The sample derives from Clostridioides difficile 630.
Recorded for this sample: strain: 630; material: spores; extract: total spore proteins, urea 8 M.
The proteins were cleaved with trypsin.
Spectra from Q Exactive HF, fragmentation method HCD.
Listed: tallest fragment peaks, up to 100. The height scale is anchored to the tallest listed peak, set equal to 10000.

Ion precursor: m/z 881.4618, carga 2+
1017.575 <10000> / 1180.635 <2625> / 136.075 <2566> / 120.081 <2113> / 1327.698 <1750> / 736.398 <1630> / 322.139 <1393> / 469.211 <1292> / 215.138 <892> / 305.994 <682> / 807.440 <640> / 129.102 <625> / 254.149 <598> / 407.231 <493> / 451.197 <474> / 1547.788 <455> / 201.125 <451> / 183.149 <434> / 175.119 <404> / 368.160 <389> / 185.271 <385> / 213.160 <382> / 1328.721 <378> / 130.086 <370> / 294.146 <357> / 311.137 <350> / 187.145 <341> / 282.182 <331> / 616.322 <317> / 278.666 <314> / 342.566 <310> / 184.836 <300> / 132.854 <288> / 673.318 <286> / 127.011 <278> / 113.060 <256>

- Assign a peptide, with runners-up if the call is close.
  ITGYFYPIAPYSLTR (near certain, 99%)

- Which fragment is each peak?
  imm F 120.081
imm Y 136.075
y1 175.119
a2 187.145
internal-SL 201.125
b2 215.138
b3-H2O 254.149
internal-PIA 282.182
internal-YF 311.137
internal-TGY 322.139
internal-GYF 368.160
internal-TGYF 469.211
y6 736.398
y7 807.440
y9 1017.575
y10 1180.635
y11 1327.698
y13 1547.788

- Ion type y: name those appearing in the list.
  y1, y6, y7, y9, y10, y11 and y13.

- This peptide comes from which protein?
  Subtilisin-like serine germination related protease (cspBA, Q185B9), residues 328 to 342.

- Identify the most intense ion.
  At m/z 1017.575: y9, corresponding to the last 9 residues (PIAPYSLTR), charge 1+.

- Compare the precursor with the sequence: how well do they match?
  The error is -2.7 ppm, given a calculated m/z of 881.4642.